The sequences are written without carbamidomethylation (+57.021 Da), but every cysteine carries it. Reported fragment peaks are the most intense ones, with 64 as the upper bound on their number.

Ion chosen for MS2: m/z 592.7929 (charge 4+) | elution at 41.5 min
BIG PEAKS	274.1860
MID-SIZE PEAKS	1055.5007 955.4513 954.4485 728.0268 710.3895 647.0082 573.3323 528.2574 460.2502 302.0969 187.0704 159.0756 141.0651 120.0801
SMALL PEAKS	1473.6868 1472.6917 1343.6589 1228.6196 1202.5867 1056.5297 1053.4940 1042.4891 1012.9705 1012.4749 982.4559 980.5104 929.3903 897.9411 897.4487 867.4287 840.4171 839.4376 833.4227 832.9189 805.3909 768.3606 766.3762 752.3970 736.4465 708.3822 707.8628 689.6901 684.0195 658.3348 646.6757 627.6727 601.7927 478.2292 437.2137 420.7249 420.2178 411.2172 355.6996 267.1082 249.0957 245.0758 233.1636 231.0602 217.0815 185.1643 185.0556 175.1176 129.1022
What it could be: {"ADDEGNRPVVLFTDEHIADVR": "99%"}
Elemental formula: C101H158N30O36
Calculated mass: 2367.1455 Da
Explained intensity: 71%
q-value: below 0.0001
Protein match: MUTator (mut-16, O62011)
Position in protein: 348-368
Precursor neutral mass: 2367.142 Da
Order not shown by the fragments: N6-V10, A18-D19
Marked peaks:
| m/z | ion |
|---|---|
| 120.0801 | F immonium |
| 159.0756 | a2 |
| 175.1176 | y1 |
| 187.0704 | b2 |
| 217.0815 | internal TD |
| 231.0602 | internal DD |
| 245.0758 | internal DE |
| 249.0957 | internal EH-H2O |
| 267.1082 | internal EH |
| 274.1860 | y2 |
| 302.0969 | b3 |
| 355.6996 | y6(2+) |
| 411.2172 | y7-H2O(2+) |
| 420.2178 | y7(2+) |
| 437.2137 | internal HIAD |
| 460.2502 | y4 |
| 528.2574 | y9(2+) |
| 573.3323 | y5 |
| 601.7927 | y10(2+) |
| 627.6727 | y16(3+) |
| 646.6757 | y17(3+) |
| 647.0082 | y17(3+) isotope |
| 658.3348 | y11(2+) |
| 689.6901 | y18(3+) |
| 710.3895 | y6 |
| 728.0268 | y19(3+) |
| 766.3762 | y20(3+) |
| 839.4376 | y7 |
| 954.4485 | y8 |
| 1053.4940 | b10 |
| 1055.5007 | y9 |
| 1202.5867 | y10 |

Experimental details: The origin of the sample is Caenorhabditis elegans. The proteins underwent trypsin digestion. Precursors were fragmented using HCD; instrument: Orbitrap Exploris 480.